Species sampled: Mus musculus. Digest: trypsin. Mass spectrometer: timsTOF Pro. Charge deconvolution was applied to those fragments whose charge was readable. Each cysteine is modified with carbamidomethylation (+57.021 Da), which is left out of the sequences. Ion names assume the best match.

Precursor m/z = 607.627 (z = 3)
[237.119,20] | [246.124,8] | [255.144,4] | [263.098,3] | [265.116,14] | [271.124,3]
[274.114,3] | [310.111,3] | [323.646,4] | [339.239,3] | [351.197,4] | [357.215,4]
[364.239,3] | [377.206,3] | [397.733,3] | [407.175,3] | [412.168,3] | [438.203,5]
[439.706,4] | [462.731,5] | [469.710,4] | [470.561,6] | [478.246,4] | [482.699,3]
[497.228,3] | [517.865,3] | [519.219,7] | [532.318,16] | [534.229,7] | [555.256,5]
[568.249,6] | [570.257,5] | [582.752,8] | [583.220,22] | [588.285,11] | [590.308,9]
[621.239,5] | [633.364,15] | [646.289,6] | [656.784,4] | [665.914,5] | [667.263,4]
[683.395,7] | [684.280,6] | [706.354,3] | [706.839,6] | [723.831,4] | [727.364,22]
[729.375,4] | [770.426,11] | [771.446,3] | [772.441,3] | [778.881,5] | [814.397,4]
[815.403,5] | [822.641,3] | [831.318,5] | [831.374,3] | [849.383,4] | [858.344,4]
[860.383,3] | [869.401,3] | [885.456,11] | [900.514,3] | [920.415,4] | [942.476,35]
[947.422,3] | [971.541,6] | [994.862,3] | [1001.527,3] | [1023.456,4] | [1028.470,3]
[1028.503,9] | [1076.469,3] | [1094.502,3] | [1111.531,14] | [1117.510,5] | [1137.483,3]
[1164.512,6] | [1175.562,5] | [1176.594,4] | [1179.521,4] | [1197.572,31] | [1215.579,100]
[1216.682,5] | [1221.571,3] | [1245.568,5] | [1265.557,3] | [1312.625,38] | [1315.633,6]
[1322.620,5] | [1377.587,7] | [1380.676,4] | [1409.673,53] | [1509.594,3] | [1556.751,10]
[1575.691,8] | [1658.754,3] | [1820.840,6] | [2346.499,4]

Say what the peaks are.
237.119 -> a2, 265.116 -> b2, 323.646 -> b5 2+, 470.561 -> y13 3+, 588.285 -> y11 2+, 590.308 -> y6, 646.289 -> b5, 723.831 -> b13 2+, 727.364 -> y7, 778.881 -> y14 2+, 814.397 -> y8, 1028.503 -> y10, 1076.469 -> b9-H2O, 1094.502 -> b9, 1175.562 -> y11, 1312.625 -> y12, 1409.673 -> y13, 1556.751 -> y14, 1575.691 -> b14, 1820.840 -> parent

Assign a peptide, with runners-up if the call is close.
TYFPHFDVSHGSAQ[+0.9840]VK
Match probability: 90%